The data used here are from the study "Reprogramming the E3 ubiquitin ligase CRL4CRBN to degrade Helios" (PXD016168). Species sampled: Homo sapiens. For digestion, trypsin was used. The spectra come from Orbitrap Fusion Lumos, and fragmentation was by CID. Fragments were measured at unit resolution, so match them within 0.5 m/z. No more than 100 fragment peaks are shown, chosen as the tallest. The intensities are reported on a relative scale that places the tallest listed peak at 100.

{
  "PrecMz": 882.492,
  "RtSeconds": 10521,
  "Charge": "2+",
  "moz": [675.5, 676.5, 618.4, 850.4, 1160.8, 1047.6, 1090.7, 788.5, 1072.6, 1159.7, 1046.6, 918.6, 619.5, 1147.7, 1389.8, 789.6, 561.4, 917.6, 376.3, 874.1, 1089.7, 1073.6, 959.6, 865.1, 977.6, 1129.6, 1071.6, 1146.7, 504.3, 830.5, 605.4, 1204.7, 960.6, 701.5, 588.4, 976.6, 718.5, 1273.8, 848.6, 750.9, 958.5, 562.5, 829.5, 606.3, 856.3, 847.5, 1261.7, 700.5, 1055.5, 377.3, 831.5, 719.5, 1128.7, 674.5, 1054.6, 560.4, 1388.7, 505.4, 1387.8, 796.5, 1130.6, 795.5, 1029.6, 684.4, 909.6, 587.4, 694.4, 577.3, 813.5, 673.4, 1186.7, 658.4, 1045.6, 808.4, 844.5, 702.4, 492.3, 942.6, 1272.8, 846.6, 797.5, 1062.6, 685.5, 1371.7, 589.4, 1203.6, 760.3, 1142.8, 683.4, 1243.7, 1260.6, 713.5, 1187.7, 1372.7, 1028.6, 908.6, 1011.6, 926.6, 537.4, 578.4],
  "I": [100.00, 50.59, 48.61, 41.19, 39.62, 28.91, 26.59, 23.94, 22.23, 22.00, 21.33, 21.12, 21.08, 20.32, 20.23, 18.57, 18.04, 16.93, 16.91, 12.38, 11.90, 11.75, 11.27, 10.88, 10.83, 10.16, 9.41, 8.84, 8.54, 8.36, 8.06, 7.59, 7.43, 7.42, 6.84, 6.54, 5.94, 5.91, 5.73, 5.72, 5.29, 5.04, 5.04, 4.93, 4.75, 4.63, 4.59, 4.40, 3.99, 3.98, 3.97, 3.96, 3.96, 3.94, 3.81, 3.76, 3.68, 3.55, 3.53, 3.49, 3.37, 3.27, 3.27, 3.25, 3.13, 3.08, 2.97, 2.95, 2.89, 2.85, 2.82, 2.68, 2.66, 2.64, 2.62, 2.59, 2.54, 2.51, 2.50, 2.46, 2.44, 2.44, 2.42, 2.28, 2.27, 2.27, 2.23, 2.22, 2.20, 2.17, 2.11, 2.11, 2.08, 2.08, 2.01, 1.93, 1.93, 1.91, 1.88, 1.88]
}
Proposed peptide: YTLNILEEIGGGQK(+229.16)
Estimated probability: 99%
Calculated mass: 1762.9668 Da; Share of listed intensity explained: 59%; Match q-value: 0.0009; Taxon: Homo sapiens; Observed mass: 1762.969 Da; Residues the ladder does not order: Y1-N4
Ion assignments: y5 (675.5), y5 isotope (676.5), y4 (618.4), y6 (788.5), b9-NH3 (1072.6), y9 (1159.7), y8 (1046.6), y4 isotope (619.5), y3 (561.4), y7 (917.6), y1 (376.3), b9 (1089.7), b9-NH3 isotope (1073.6), b10-NH3 (1129.6), b9-H2O (1071.6), b10 (1146.7), y2 (504.3), b7-NH3 (830.5), b5 (605.4), b6-NH3 (701.5), b5-NH3 (588.4), b8 (976.6), b6 (718.5), b8-H2O (958.5), y3 isotope (562.5), b7-H2O (829.5), b7 (847.5), b6-H2O (700.5), y1 isotope (377.3), b7-NH3 isotope (831.5), b10-H2O (1128.7), b13 (1388.7), y2 isotope (505.4), b10-NH3 isotope (1130.6), y8-NH3 (1029.6), b5-H2O (587.4), a5 (577.3), b11-NH3 (1186.7), y5-NH3 (658.4), b6-NH3 isotope (702.4), b4 (492.3), y10 (1272.8), b13-NH3 (1371.7), b5-NH3 isotope (589.4), b11 (1203.6), y9-NH3 (1142.8), b12-NH3 (1243.7), b12 (1260.6), b11-NH3 isotope (1187.7), b13-NH3 isotope (1372.7), y8-H2O (1028.6)